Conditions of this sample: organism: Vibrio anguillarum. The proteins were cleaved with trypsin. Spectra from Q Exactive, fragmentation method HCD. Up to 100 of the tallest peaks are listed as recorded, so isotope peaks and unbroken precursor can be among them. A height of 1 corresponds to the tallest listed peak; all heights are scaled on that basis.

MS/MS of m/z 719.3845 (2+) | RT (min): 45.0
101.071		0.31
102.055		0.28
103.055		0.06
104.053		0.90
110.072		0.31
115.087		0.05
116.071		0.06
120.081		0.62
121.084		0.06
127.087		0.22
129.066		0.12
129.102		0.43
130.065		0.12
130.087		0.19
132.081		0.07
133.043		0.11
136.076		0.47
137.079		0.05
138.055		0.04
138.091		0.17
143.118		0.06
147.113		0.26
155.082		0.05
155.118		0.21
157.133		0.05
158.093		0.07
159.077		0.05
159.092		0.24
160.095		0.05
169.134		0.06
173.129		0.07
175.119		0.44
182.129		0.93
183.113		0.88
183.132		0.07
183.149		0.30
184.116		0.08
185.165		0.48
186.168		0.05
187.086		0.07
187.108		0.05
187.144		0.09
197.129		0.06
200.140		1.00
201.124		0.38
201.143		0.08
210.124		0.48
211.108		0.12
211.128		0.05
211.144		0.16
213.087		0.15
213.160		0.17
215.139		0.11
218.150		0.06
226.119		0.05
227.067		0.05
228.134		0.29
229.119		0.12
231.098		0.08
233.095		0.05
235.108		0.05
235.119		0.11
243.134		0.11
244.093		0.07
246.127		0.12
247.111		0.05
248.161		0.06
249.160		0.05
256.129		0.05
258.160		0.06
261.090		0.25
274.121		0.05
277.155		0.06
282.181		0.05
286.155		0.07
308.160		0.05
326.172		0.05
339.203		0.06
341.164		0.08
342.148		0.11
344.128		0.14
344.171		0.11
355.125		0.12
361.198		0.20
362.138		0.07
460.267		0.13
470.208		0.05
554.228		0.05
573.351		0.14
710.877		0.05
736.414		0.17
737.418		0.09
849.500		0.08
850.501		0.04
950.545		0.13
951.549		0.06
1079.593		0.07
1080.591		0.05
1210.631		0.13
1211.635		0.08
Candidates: {"QVMETLYLVWR": 0.99}
Modifications: none; Molecular formula: C67H104N16O17S; Calculated mass: 1436.7486 Da; Precursor mass error: +4.1 ppm; Explained intensity: 42%; Bonds covered: 9 of 10; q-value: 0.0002; Neutral mass: 1436.754 Da; Residues the ladder does not order: Q1-V2
Identified fragments: y1 175.119 | y2 361.198 | y3 460.267 | y4 573.351 | y5 736.414 | y6 849.500 | y7 950.545 | y8 1079.593 | y9 1210.631 | b2 228.134 | y1-NH3 158.093 | y2-NH3 344.171 | b2-H2O 210.124 | b2-NH3 211.108 | b3-H2O 341.164 | b3-NH3 342.148 | b4-H2O 470.208 | a1 101.071 | a2 200.140 | internal MET-H2O 344.128 | internal MET 362.138 | Imm-E 102.055 | Imm-M 104.053 | Imm-Y 136.076 | Imm-W 159.092 | Imm-Y iso1 137.079 | Imm-W iso1 160.095 | a2 iso1 201.143 | b2-H2O iso1 211.128 | y5 iso1 737.418 | y6 iso1 850.501 | y7 iso1 951.549 | y8 iso1 1080.591 | y9 iso1 1211.635